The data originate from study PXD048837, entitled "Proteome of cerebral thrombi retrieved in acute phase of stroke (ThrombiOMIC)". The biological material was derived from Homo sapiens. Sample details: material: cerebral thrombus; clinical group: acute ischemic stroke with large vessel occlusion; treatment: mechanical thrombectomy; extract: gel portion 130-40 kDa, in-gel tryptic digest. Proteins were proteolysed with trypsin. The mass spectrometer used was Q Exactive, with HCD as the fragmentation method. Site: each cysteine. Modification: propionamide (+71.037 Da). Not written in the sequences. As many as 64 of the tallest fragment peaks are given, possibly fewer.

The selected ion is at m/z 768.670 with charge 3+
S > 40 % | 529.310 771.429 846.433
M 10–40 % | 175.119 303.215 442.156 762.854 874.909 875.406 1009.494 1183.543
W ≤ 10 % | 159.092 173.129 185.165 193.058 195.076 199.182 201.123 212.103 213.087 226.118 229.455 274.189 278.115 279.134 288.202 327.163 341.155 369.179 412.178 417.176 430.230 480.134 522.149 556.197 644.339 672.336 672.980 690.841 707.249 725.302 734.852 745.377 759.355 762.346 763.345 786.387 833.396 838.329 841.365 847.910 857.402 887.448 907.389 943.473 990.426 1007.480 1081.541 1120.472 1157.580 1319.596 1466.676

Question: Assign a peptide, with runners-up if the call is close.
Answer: NPDNDPQGPWCYTTDPEKR
Posterior probability: 99%
Alternative assignments: none

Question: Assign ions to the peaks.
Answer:
immonium W	159.092
y1	175.119
b2-NH3	195.076
b2	212.103
PD internal	213.087
PQ internal	226.118
y2	303.215
PDND internal	442.156
y4	529.310
b5	556.197
y5	644.339
y6	745.377
y12(2+)	762.346
b8	838.329
y7	846.433
y14(2+)	874.909
y14(2+) isotope	875.406
y8	1009.494
y9	1183.543
y11	1466.676

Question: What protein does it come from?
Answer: Plasminogen (PLG, P00747), residues 154 to 172.